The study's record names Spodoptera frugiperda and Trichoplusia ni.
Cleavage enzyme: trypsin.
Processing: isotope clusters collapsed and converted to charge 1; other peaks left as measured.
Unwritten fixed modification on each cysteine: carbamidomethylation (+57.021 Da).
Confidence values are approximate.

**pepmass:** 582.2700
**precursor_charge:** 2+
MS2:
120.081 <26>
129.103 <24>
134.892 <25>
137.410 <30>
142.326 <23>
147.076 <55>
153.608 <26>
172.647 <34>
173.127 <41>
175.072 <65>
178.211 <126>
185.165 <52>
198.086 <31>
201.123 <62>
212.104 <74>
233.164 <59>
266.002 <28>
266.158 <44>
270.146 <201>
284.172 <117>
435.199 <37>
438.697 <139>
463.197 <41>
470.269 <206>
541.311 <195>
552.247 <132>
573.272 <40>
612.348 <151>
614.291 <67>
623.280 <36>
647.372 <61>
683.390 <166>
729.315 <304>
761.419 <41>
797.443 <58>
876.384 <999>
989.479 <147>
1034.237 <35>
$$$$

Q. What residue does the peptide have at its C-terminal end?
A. Lysine, i.e. K.

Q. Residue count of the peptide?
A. The peptide is 10 residues long.

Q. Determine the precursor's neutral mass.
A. 1162.525 Da, i.e. (m/z − 1.00728) × 2.

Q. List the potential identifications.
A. SSIFDDNTHK, almost certain

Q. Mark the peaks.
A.
120.081  F immonium
129.103  y(1)-H2O
147.076  a(2)
173.127  int SI-CO
175.072  b(2)
201.123  int SI
270.146  b(3)-H2O
284.172  y(2)
438.697  y(7)++
573.272  precursor-H2O++
614.291  y(5)
729.315  y(6)
876.384  y(7)
989.479  y(8)

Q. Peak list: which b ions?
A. b2.

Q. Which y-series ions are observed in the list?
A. y2, y5, y6, y7 and y8.